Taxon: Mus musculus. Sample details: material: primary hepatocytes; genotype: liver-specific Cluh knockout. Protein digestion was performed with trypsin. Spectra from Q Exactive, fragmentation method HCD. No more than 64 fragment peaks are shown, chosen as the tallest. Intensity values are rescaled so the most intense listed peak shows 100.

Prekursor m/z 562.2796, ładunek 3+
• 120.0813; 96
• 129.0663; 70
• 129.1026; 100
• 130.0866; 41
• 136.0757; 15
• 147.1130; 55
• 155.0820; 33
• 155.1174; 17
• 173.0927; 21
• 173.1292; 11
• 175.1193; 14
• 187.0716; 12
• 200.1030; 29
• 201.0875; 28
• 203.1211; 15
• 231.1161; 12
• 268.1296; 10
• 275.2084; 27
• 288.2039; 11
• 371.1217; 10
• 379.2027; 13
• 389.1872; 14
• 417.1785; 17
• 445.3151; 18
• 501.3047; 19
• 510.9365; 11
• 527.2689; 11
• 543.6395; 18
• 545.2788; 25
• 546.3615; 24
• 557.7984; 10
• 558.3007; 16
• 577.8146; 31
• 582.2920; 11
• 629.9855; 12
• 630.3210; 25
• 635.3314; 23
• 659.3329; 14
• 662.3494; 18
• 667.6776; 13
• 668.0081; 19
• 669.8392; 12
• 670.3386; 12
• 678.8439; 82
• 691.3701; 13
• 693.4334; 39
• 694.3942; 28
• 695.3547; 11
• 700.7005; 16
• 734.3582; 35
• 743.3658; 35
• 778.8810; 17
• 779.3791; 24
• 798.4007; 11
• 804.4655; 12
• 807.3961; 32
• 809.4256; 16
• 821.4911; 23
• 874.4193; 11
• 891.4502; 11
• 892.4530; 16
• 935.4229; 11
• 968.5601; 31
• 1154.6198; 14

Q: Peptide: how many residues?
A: Residue count: 16.

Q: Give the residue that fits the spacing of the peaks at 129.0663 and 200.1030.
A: The residue mass of alanine (A) is 71.0371, which matches the gap of 71.0367.

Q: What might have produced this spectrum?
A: AGAESDGQ(deam)FQFTGIKK
P(correct): 98%

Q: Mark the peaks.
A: 129.1026 -> y1-H2O, 120.0813 -> imm F, 678.8439 -> y12++, 129.0663 -> b2, 147.1130 -> y1, 130.0866 -> y1-NH3, 693.4334 -> y6, 734.3582 -> y13-H2O++, 743.3658 -> y13++, 807.3961 -> y15++, 577.8146 -> y10++, 968.5601 -> y8, 200.1030 -> b3, 201.0875 -> AE internal, 275.2084 -> y2, 546.3615 -> y5, 779.3791 -> y14++ 13C, 821.4911 -> y7, 635.3314 -> y11++, 173.0927 -> AE-CO internal, 445.3151 -> y4, 778.8810 -> y14++, 1154.6198 -> y10, 187.0716 -> GQ(deam) internal, 804.4655 -> y7-NH3, 670.3386 -> y12-H2O++ 13C, 669.8392 -> y12-H2O++

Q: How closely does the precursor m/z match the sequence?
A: Taking 562.2774 as the calculated m/z, the error equals +3.9 ppm.